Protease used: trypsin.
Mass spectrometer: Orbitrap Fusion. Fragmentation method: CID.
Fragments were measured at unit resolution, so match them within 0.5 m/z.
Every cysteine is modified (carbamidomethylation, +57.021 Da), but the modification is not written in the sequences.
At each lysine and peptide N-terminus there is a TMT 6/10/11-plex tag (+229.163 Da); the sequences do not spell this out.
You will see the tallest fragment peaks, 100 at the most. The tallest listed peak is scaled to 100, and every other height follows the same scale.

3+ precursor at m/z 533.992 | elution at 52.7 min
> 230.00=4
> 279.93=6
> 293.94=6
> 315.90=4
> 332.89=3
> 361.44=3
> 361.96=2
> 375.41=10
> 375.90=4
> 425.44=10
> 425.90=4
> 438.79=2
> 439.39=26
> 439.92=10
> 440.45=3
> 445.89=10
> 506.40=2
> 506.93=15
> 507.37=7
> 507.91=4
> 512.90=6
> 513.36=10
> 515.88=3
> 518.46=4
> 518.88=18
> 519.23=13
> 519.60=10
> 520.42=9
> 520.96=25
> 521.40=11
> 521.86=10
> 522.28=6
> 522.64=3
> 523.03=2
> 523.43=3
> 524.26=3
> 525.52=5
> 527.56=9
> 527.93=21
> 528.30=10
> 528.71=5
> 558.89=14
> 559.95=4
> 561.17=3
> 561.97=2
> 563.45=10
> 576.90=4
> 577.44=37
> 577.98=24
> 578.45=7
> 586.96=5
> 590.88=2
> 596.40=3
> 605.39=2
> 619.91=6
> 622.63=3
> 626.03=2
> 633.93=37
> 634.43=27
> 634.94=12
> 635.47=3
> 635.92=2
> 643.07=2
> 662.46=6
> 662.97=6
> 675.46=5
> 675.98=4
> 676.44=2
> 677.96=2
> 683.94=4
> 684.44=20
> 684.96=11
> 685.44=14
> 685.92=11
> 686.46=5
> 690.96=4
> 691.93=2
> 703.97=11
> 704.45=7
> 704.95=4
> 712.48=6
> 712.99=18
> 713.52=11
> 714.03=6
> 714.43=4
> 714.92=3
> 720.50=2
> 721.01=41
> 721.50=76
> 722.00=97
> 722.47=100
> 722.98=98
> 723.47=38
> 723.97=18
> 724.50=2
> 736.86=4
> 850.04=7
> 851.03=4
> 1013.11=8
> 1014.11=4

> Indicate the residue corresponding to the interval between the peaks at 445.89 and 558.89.
They sit 113.00 apart, and that matches leucine or isoleucine (L/I) (residue mass 113.08).

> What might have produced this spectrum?
1) KYQYLLTGR (prob. 99%)

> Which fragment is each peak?
y(3) 332.89
b(2)++ 375.41
y(7)++ 425.44
b(3)++ 439.39
y(4) 445.89
y(8)++ 506.93
b(4)++ 520.96
precursor-H2O+++ 527.93
y(5) 558.89
y(5) M+1 559.95
b(5)++ 577.44
b(1) 586.96
b(6)++ 633.93
b(7)++ 684.44
b(8)++ 712.99
y(6) 722.00

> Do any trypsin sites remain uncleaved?
Missed cleavages: 1; C-terminal to K1.